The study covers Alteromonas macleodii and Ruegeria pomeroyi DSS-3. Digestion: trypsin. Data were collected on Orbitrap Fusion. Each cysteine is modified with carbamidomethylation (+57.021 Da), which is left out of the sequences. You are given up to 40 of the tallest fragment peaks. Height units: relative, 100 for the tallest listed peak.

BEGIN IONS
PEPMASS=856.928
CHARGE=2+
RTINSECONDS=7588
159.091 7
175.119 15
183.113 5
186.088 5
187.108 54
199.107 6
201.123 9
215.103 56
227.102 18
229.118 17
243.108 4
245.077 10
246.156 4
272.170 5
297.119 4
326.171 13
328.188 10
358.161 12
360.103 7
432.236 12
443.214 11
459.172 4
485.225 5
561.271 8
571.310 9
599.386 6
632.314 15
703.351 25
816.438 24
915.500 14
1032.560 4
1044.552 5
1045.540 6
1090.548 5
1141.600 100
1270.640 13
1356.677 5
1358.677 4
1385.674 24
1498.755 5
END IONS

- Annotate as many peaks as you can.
  y1 at 175.119; y2 at 246.156; y3 at 432.236; y4 at 561.271; y5 at 632.314; y6 at 703.351; y7 at 816.438; y8 at 915.500; y9 at 1044.552; y10 at 1141.600; y10 2+ at 571.310; y11 at 1270.640; y12 at 1385.674; y13 at 1498.755; b2 at 215.103; b3 at 328.188; b4 at 443.214; a2 at 187.108; EP-CO internal at 199.107; LD-CO internal at 201.123; EP internal at 227.102; LD internal at 229.118; DE internal at 245.077; PEV internal at 326.171; LDE internal at 358.161; W immonium at 159.091

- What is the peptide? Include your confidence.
  1. DVLDEPEVLAAEWAR (prob. 0.99)

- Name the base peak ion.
  m/z: 1141.600 | Ion: y10 | Description: the last 10 residues (PEVLAAEWAR), charge 1+

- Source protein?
  Glycosyl transferase family 28 C-terminal domain-containing protein (SPO0555, Q5LVY9, Ruegeria pomeroyi), residues 148 to 162.

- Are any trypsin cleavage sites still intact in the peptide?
  There are none.

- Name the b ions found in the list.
  b2, b3 and b4.